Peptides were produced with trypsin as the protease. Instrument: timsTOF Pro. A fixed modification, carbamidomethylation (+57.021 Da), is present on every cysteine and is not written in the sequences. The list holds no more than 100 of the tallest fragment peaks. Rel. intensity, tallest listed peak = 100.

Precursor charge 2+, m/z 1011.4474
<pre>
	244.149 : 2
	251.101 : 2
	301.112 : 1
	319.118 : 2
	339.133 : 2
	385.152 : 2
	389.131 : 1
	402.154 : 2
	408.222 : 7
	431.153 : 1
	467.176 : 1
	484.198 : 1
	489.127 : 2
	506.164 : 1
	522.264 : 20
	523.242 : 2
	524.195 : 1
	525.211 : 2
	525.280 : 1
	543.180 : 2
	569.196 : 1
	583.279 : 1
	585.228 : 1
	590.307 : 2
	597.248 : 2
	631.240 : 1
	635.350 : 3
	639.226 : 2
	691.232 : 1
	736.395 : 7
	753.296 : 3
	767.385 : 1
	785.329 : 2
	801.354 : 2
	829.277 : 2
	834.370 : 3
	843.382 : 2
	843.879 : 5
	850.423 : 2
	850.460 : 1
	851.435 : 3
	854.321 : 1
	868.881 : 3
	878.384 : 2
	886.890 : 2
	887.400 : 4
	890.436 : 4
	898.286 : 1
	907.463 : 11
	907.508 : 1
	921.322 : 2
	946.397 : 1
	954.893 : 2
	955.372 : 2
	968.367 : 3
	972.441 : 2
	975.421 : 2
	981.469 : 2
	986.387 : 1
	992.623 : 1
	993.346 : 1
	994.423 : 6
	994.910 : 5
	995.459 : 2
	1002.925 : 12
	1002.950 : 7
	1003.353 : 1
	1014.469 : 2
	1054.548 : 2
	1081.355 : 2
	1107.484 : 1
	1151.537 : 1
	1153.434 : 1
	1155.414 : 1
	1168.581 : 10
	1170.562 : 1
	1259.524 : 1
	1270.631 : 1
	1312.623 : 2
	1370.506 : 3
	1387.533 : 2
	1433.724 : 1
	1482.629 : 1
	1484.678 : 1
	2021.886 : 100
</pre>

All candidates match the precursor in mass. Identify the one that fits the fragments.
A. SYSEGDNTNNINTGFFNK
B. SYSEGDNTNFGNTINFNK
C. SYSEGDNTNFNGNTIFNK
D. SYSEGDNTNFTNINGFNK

Answer: B
Matched b and y ions by option: 9 for A, 14 for B, 11 for C and 10 for D.

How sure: almost certain, 99%
Annotated peaks: 251.101 b2 | 389.131 internal SEGD | 408.222 y3 | 467.176 b4 | 522.264 y4 | 524.195 b5 | 635.350 y5 | 639.226 b6 | 736.395 y6 | 834.370 y15-17^2+ | 854.321 b8 | 890.436 y8-17 | 907.463 y8 | 968.367 b9 | 1002.925 parent-17^2+ | 1054.548 y9 | 1151.537 y10-17 | 1155.414 b11-17 | 1168.581 y10 | 1370.506 b13-17 | 1387.533 b13 | 1482.629 b14-18 | 2021.886 parent